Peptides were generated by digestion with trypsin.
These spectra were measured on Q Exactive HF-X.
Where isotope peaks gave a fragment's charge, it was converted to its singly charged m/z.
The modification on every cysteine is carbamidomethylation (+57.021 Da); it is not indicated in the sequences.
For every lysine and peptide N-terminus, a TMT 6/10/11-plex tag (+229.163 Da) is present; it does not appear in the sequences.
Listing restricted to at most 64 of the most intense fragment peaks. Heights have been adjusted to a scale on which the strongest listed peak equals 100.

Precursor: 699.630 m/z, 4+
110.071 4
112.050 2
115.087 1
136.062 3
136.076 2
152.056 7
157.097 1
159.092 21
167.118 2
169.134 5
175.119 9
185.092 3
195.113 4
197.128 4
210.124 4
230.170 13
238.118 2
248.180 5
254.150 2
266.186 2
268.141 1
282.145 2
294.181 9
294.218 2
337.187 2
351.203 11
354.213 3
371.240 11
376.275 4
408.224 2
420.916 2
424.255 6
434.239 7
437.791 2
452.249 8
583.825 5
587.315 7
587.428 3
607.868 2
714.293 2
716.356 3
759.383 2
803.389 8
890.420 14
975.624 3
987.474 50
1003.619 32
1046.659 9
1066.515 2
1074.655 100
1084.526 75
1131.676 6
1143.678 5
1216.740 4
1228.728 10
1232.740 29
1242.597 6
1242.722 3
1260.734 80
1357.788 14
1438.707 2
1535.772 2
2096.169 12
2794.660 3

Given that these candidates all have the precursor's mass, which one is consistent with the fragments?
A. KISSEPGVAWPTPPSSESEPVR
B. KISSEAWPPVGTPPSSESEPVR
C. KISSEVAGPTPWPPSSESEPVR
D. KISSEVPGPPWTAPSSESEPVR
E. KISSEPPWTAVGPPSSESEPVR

B; KISSEAWPPVGTPPSSESEPVR. Matched fragment ions of the b and y series: 12 for A, 18 for B, 12 for C, 11 for D and 12 for E.

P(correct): 0.99
Fragment ions: y1 = 175.119; y3 = 371.240; y5 = 587.315; y6 = 716.356; y7 = 803.389; y8 = 890.420; y9 = 987.474; y10 = 1084.526; y12 = 1242.597; y14 = 1438.707; y15 = 1535.772; b1 = 587.428; b1(2+) = 294.218; b4(2+) = 437.791; b5 = 1003.619; b6 = 1074.655; b7 = 1260.734; b8 = 1357.788; y3-17 = 354.213; y10-18 = 1066.515; y15-18(2+) = 759.383; b7-18 = 1242.722; a5 = 975.624; a6 = 1046.659; a7 = 1232.740; VG internal = 157.097; PP-28 internal = 167.118; PV-28 internal = 169.134; PS internal = 185.092; PP internal = 195.113; PV internal = 197.128; PVG internal = 254.150; PPS internal = 282.145; PPV internal = 294.181; PPVG internal = 351.203; PPVGT internal = 452.249; imm W = 159.092; intact tag = 230.170